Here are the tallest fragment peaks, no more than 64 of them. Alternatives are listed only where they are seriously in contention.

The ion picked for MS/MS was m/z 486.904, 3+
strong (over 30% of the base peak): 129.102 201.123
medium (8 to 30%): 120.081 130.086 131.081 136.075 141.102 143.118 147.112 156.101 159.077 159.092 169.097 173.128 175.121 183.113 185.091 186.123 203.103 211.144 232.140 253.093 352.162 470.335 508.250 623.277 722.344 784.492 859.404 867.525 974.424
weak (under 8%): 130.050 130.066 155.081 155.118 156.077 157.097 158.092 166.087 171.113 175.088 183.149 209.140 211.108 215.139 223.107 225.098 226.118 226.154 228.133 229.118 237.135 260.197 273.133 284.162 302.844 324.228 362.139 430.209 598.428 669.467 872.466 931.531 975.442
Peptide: TGINVDHVDFEGR
ID confidence: 99%
Modified residues: none
Elemental formula: C62H95N19O22
Theoretical neutral mass: 1457.6899 Da
Share of listed intensity explained: 27%
Bond coverage: 8 of 12
Measured neutral mass: 1457.690 Da
Peptide ends: one end was not made by the enzyme
Assignments:
Imm-F: 120.081
a2: 131.081
y1-NH3: 158.092
b2: 159.077
y1: 175.121
y2: 232.140
internal VDH: 352.162
y7 2+: 430.209
y4: 508.250
y5: 623.277
y6: 722.344
y7: 859.404
y8: 974.424

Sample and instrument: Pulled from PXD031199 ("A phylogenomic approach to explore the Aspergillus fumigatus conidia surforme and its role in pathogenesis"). Sample conditions: material: conidial surface peptides (trypsin shaving); medium: potato dextrose agar. The protein sample was treated with trypsin for digestion. Instrument for these spectra: Q Exactive HF.